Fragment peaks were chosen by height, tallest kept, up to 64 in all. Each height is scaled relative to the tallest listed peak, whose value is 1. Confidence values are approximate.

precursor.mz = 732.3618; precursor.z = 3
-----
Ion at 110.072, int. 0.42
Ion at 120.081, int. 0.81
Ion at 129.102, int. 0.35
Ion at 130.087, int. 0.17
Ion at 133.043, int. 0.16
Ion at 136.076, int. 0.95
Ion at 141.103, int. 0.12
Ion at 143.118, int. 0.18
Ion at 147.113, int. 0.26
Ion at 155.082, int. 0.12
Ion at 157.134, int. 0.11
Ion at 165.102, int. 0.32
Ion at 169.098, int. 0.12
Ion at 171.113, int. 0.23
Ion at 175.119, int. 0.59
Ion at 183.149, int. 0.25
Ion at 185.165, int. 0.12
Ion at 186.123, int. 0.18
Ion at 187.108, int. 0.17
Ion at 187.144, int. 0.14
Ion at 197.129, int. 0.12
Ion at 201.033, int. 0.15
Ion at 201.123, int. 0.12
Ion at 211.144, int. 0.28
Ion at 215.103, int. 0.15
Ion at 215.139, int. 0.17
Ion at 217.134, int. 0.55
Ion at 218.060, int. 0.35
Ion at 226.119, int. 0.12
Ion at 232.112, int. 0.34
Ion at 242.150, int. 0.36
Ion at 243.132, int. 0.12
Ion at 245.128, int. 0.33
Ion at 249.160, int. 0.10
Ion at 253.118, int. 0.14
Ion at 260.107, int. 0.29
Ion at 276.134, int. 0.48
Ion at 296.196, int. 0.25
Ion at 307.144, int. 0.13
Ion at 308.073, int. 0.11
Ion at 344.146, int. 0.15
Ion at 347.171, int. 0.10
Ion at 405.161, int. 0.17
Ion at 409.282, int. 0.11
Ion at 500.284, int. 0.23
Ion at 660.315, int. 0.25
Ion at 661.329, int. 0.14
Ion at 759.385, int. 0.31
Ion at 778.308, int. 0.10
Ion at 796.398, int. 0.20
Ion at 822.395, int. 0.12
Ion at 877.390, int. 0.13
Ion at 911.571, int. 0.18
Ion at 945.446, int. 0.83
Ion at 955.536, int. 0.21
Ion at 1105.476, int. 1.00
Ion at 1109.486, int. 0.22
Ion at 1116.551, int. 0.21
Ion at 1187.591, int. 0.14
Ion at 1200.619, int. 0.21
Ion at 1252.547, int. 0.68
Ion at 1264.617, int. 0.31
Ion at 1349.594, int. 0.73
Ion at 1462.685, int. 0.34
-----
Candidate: GC[+57.0215]YTAQFEHTILLRPTC[+57.0215]K
Confidence: 60%
Assignments:
-----
Ion at 110.072, int. 0.42 Imm-H
Ion at 120.081, int. 0.81 Imm-F
Ion at 129.102, int. 0.35 y_1-H2O+
Ion at 130.087, int. 0.17 y_1-NH3+
Ion at 133.043, int. 0.16 Imm-C(cam)
Ion at 136.076, int. 0.95 Imm-Y
Ion at 141.103, int. 0.12 n/a
Ion at 143.118, int. 0.18 n/a
Ion at 147.113, int. 0.26 y_1+
Ion at 155.082, int. 0.12 n/a
Ion at 157.134, int. 0.11 n/a
Ion at 165.102, int. 0.32 n/a
Ion at 169.098, int. 0.12 n/a
Ion at 171.113, int. 0.23 n/a
Ion at 175.119, int. 0.59 n/a
Ion at 183.149, int. 0.25 n/a
Ion at 185.165, int. 0.12 n/a
Ion at 186.123, int. 0.18 n/a
Ion at 187.108, int. 0.17 n/a
Ion at 187.144, int. 0.14 n/a
Ion at 197.129, int. 0.12 n/a
Ion at 201.033, int. 0.15 n/a
Ion at 201.123, int. 0.12 n/a
Ion at 211.144, int. 0.28 n/a
Ion at 215.103, int. 0.15 n/a
Ion at 215.139, int. 0.17 n/a
Ion at 217.134, int. 0.55 n/a
Ion at 218.060, int. 0.35 b_2+
Ion at 226.119, int. 0.12 n/a
Ion at 232.112, int. 0.34 n/a
Ion at 242.150, int. 0.36 n/a
Ion at 243.132, int. 0.12 n/a
Ion at 245.128, int. 0.33 n/a
Ion at 249.160, int. 0.10 n/a
Ion at 253.118, int. 0.14 n/a
Ion at 260.107, int. 0.29 n/a
Ion at 276.134, int. 0.48 n/a
Ion at 296.196, int. 0.25 n/a
Ion at 307.144, int. 0.13 y_2+
Ion at 308.073, int. 0.11 n/a
Ion at 344.146, int. 0.15 n/a
Ion at 347.171, int. 0.10 n/a
Ion at 405.161, int. 0.17 n/a
Ion at 409.282, int. 0.11 n/a
Ion at 500.284, int. 0.23 n/a
Ion at 660.315, int. 0.25 n/a
Ion at 661.329, int. 0.14 n/a
Ion at 759.385, int. 0.31 n/a
Ion at 778.308, int. 0.10 n/a
Ion at 796.398, int. 0.20 n/a
Ion at 822.395, int. 0.12 n/a
Ion at 877.390, int. 0.13 n/a
Ion at 911.571, int. 0.18 n/a
Ion at 945.446, int. 0.83 n/a
Ion at 955.536, int. 0.21 n/a
Ion at 1105.476, int. 1.00 n/a
Ion at 1109.486, int. 0.22 n/a
Ion at 1116.551, int. 0.21 n/a
Ion at 1187.591, int. 0.14 n/a
Ion at 1200.619, int. 0.21 n/a
Ion at 1252.547, int. 0.68 n/a
Ion at 1264.617, int. 0.31 n/a
Ion at 1349.594, int. 0.73 n/a
Ion at 1462.685, int. 0.34 n/a
-----

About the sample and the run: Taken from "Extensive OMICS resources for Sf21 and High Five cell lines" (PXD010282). Organisms in this study: Spodoptera frugiperda and Trichoplusia ni. The sample: strain: Sf21; material: cells; extract: tryptic peptides, high pH reversed-phase prefractionated; method: MaxQuant Andromeda peak list, HCD FTMS. The sample was digested using trypsin. Note that fragments of known charge are reported as if singly charged.